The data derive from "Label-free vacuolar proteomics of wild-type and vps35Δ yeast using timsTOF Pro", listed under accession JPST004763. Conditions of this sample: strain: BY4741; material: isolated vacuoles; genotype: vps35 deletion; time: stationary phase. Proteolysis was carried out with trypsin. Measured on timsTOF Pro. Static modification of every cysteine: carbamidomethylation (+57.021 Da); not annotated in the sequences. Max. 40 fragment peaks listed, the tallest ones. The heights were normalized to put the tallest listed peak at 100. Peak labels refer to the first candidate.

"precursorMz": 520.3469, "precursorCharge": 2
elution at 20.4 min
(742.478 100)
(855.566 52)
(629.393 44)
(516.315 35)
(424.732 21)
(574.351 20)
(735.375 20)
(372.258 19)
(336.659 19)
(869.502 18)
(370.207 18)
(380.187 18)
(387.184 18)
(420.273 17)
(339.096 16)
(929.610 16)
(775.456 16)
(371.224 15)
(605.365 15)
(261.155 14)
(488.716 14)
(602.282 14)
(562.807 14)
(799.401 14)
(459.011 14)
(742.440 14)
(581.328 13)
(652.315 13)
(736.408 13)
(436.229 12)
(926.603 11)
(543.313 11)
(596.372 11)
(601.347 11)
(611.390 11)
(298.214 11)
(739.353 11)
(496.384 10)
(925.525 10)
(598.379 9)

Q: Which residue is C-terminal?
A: Lysine (K)

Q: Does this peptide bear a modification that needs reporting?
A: No, nothing to report.

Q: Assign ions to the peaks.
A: y4+ 516.315, y5+ +L 629.393, y6+ +L 742.478, y7+ +I 855.566, y8+ +A 926.603, b3+ +LAI 298.214, y3-NH3+ 371.224, internal LQQ 370.207

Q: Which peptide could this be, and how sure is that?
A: LAILLQQLK
Probability correct: 99%
Competing matches: none in contention

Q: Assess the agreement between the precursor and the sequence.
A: Calculated m/z: 520.3473; error: -0.8 ppm.

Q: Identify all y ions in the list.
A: y4, y5, y6, y7 and y8.

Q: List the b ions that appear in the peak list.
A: b3.

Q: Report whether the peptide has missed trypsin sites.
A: Missed cleavages: none.